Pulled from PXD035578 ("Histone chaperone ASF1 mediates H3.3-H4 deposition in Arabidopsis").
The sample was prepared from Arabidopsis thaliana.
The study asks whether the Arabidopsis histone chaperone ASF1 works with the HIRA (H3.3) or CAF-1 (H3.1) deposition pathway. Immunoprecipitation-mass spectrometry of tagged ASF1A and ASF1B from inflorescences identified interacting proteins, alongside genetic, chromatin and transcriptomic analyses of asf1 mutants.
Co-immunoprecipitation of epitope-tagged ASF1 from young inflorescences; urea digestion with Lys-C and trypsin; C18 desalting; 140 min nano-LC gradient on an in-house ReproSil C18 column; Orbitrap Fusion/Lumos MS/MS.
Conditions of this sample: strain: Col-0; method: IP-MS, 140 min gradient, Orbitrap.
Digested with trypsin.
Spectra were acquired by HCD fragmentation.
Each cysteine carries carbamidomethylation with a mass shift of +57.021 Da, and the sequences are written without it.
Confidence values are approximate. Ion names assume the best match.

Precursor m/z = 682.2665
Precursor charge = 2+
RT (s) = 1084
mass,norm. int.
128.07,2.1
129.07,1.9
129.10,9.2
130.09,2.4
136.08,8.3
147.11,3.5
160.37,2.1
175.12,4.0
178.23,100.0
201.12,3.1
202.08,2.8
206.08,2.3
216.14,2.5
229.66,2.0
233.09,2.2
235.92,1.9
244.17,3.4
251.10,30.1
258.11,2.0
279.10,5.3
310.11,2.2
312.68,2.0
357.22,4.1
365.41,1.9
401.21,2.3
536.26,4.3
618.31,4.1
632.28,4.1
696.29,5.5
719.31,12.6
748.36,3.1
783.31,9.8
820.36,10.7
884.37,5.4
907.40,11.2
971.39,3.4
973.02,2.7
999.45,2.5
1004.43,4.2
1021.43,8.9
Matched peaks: y1+ at 175.12, y5+ at 696.29, y6+ at 783.31, y7+ at 884.37, y8+ at 971.39, b2+ at 279.10, y3-CH4SO+ at 357.22, y5-CH4SO+ at 632.28, y6-CH4SO+ at 719.31, y7-CH4SO+ at 820.36, y8-CH4SO+ at 907.40, a2+ at 251.10, Y immonium at 136.08
Rank 1: DYNSTSCDM(ox)VR, probability 99%
Precursor mass error: +0.3 ppm
Bonds covered: 6 of 10
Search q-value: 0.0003
Precursor neutral mass: 1362.518 Da
Stretches of unproven order: D1-Y2, C7-V10